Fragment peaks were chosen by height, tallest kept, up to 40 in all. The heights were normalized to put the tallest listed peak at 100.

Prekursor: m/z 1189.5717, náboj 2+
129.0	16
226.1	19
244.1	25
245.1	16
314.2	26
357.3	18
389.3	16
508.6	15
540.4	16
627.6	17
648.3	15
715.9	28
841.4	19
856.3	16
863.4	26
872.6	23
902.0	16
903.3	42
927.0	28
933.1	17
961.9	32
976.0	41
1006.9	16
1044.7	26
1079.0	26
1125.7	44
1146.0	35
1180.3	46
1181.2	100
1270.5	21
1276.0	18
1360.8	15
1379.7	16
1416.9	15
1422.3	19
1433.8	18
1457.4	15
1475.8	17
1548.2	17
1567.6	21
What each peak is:
389.3 y3
863.4 y7
715.9 y12^2+
1567.6 y13
314.2 b3
540.4 b5
627.6 b6
1416.9 b13
129.0 y1-18
1180.3 prec-18^2+
Candidate: EALILSLAHETC[Trioxidation]SVNQECNKK
Confidence: long shot
Measured neutral mass: 2377.129 Da

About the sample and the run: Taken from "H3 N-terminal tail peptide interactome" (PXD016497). Derived from Xenopus laevis. The protease here was trypsin. Spectra were recorded on Orbitrap Fusion using HCD fragmentation. MS2 resolution: low (0.5 m/z tolerance).